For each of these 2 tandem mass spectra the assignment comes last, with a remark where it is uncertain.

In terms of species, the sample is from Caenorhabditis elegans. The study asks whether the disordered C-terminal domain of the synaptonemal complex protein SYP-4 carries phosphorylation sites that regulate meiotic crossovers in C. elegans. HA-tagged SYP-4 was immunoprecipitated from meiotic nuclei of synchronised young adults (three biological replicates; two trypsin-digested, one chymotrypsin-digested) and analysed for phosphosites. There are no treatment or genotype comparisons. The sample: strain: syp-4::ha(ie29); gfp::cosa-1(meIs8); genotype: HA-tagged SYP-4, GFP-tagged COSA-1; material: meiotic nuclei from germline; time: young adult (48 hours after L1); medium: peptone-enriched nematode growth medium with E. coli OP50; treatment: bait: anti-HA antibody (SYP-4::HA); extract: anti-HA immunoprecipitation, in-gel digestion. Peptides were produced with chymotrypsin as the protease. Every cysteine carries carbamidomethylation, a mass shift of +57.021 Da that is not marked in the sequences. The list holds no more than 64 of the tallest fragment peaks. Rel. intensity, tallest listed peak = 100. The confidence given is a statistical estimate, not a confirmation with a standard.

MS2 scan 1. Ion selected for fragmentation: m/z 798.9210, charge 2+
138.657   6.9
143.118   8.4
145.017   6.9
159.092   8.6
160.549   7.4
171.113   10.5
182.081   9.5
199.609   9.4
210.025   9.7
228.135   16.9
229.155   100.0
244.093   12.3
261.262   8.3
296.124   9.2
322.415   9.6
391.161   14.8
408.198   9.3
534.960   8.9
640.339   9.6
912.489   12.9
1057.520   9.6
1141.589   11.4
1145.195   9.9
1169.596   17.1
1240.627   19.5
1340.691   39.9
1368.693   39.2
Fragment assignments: none made
Putative IDs: none found
Measured neutral mass: 1595.827 Da

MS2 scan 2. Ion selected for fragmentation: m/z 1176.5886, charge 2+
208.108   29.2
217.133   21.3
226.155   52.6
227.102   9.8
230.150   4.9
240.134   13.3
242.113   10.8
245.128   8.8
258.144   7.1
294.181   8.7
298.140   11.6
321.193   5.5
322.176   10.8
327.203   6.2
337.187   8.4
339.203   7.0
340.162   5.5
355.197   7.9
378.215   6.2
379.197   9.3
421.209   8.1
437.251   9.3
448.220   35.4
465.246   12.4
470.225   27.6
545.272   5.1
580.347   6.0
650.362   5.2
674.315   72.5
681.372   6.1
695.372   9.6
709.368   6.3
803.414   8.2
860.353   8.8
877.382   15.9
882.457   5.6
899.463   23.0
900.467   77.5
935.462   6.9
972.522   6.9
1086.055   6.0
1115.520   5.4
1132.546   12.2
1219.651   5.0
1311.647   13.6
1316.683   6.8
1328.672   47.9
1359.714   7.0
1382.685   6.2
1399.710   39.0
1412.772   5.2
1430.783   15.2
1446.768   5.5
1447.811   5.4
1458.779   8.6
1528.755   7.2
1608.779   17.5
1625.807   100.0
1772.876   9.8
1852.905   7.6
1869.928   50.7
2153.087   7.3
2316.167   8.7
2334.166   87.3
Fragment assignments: 208.108 is b2-18, 217.133 is int PF-28, 227.102 is int PE, 240.134 is int IGS-18, 242.113 is int GSP, 245.128 is int PF, 258.144 is int IGS, 298.140 is int PEA, 321.193 is b3-18, 322.176 is b3-17, 339.203 is b3, 340.162 is int PNQ, 355.197 is int PIGS, 378.215 is b4-18, 379.197 is b4-17, 465.246 is b5-18, 650.362 is int PEAPVR, 709.368 is b7-18, 860.353 is y7-17, 877.382 is y7, 899.463 is b17-17^2, 935.462 is y16^2, 1086.055 is b20^2, 1115.520 is y9-17, 1132.546 is y9, 1311.647 is y11-17, 1328.672 is y11, 1359.714 is b13-17, 1382.685 is y12-17, 1399.710 is y12, 1458.779 is b14-17, 1528.755 is y13, 1608.779 is y14-17, 1625.807 is y14, 1772.876 is y15, 1852.905 is y16-17, 1869.928 is y16, 2153.087 is b20-18
Putative IDs:
1) QPIGSPFPEAPVRVPNQNNQY (firm)
Matched intensity: 54%
Bond coverage: 10 of 20
Measured neutral mass: 2351.163 Da